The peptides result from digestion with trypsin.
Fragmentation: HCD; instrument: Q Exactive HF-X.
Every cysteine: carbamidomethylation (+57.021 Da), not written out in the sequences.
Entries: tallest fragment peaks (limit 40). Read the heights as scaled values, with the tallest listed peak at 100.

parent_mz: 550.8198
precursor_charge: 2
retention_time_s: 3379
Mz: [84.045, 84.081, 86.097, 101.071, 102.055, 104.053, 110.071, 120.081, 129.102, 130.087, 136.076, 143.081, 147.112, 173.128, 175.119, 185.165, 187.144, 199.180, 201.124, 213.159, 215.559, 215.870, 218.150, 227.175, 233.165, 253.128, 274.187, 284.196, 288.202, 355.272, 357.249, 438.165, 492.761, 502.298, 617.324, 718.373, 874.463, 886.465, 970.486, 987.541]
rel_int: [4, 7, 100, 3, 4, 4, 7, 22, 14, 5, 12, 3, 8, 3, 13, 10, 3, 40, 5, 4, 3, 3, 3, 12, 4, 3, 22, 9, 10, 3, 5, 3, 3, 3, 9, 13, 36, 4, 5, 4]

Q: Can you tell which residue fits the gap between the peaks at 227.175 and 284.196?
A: A difference of 57.021 is observed; it matches glycine (G), residue mass 57.021.

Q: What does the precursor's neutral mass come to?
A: Mass (neutral) 1099.625 Da, computed as (m/z − 1.00728) × 2.

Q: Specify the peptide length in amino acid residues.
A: Residue count: 10.

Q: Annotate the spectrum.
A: 175.119 (y1); 274.187 (y2); 617.324 (y5); 718.373 (y6); 874.463 (y8); 987.541 (y9); 227.175 (b2); 284.196 (b3); 199.180 (a2); 173.128 (internal-VT-CO); 201.124 (internal-VT); 84.045 (Imm-E-H2O); 86.097 (Imm-L/I); 102.055 (Imm-E)

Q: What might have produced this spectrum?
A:
#1 IIGVTVEDVR 0.99

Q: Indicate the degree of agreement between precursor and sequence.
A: The theoretical m/z is 550.8191, which gives an error of +1.2 ppm.

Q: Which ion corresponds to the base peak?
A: m/z 86.097, ion Imm-L/I, the immonium ion of leucine or isoleucine.

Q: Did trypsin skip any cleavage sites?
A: Zero missed sites.

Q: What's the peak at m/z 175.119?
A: m/z 175.119 is assigned as y1, that is, the last residue (R), charge 1+.